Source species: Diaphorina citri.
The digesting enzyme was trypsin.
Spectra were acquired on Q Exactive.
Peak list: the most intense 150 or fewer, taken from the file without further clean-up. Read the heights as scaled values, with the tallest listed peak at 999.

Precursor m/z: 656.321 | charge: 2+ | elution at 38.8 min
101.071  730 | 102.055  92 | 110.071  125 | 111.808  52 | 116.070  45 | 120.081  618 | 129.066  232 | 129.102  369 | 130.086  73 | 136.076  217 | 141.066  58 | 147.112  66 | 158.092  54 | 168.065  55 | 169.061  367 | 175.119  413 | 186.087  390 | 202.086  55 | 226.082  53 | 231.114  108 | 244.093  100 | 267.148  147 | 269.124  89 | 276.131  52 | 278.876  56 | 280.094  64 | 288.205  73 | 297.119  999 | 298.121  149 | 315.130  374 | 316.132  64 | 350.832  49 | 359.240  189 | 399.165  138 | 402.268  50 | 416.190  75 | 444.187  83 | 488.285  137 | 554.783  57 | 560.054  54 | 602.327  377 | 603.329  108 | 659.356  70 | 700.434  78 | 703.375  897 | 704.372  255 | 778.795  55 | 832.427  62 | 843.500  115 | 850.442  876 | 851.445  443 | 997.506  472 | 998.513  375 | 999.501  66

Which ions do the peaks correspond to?
297.119 → b3-H2O+
703.375 → y6+
850.442 → y7+
101.071 → Q immonium
120.081 → F immonium
997.506 → y8+
851.445 → y7+ isotope
175.119 → y1+
186.087 → int(GQ)
602.327 → y5+
998.513 → y8+ isotope
315.130 → b3+
169.061 → b2-H2O+
359.240 → y3+
298.121 → b3-H2O+ isotope
488.285 → y4+
603.329 → y5+ isotope
244.093 → int(NE)
102.055 → a1+
444.187 → b4-H2O+
288.205 → y2+
316.132 → b3+ isotope
832.427 → y7-H2O+
554.783 → y9-NH3++
158.092 → y1-NH3+
226.082 → int(NE-H2O)

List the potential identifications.
EGQFFTNEAIR
Probability correct: 99%
Not ruled out: none